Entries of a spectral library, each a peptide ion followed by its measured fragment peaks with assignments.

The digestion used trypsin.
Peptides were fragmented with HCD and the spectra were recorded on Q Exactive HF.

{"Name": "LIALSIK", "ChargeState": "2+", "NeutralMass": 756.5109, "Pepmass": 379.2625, "mz": [129.102, 130.086, 141.102, 143.094, 147.113, 152.345, 155.117, 157.134, 183.114, 185.128, 199.181, 200.140, 201.123, 219.882, 227.175, 228.135, 246.156, 246.181, 254.149, 256.144, 260.196, 272.163, 284.140, 302.068, 302.109, 339.238, 347.229, 367.233, 383.206, 385.246, 409.219, 432.261, 460.312, 529.313, 531.258, 531.350, 531.424, 579.249, 644.435, 645.430, 685.398], "intensity": [80, 26, 71, 27, 100, 20, 76, 18, 72, 83, 942, 438, 19, 19, 127, 25, 21, 41, 106, 34, 87, 192, 188, 64, 51, 42, 195, 132, 71, 24, 29, 28, 85, 267, 36, 999, 21, 21, 213, 76, 21], "annotation": ["y1-H2O", "y1-NH3", "", "", "y1", "", "", "internal IA-CO", "internal LS-H2O", "internal IA", "a2", "", "internal LS", "", "b2", "", "", "", "internal ALS-H2O", "", "y2", "internal ALS", "", "", "", "", "y3", "", "", "internal IALS", "", "", "y4", "", "", "y5", "", "", "y6", "", ""]}
Estimated probability: 98%